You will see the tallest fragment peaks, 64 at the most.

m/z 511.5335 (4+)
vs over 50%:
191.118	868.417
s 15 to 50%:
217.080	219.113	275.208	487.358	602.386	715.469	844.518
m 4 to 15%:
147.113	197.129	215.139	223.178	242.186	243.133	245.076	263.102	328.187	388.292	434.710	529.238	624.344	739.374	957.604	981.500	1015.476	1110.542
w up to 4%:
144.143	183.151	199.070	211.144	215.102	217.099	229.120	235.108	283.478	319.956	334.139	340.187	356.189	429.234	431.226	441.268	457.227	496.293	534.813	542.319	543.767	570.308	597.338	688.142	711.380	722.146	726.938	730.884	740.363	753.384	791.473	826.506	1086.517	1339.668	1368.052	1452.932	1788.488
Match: AFDEQRPLEIEIDVIKK
Probability correct: 99%
Not ruled out: none
Chemical formula: C92H151N23O29; Mass error: +0.0 ppm; Intensity explained: 72%; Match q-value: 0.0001; Species: Nitrososphaera viennensis; Precursor neutral mass: 2042.105 Da; Order taken from the database: A1-F2, E4-Q5, R6-E9
Identified fragments:
| m/z | ion |
|---|---|
| 147.113 | y1 |
| 275.208 | y2 |
| 388.292 | y3 |
| 487.358 | y4 |
| 602.386 | y5 |
| 715.469 | y6 |
| 844.518 | y7 |
| 957.604 | y8 |
| 726.938 | y12^2 |
| 219.113 | b2 |
| 334.139 | b3 |
| 1086.517 | b9 |
| 543.767 | b9^2 |
| 826.506 | y7-H2O |
| 534.813 | y9-H2O^2 |
| 191.118 | a2 |
| 183.151 | PL-CO internal |
| 211.144 | PL internal |
| 215.102 | DV internal |
| 215.139 | LE-CO internal |
| 217.080 | DE-CO internal |
| 229.120 | ID internal |
| 235.108 | FD-CO internal |
| 242.186 | IK internal |
| 243.133 | LE internal |
| 245.076 | DE internal |
| 263.102 | FD internal |
| 328.187 | IDV internal |
| 340.187 | PLE internal |
| 441.268 | IDVI internal |
| 457.227 | EIDV internal |
| 529.238 | DEQR internal |

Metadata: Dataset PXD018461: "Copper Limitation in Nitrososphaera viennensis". Species sampled: Nitrososphaera viennensis EN76. Digestion enzyme: trypsin. The spectra were recorded on Q Exactive Plus. The peak lists were processed by MaxQuant, which moves fragments of known charge to their 1+ m/z.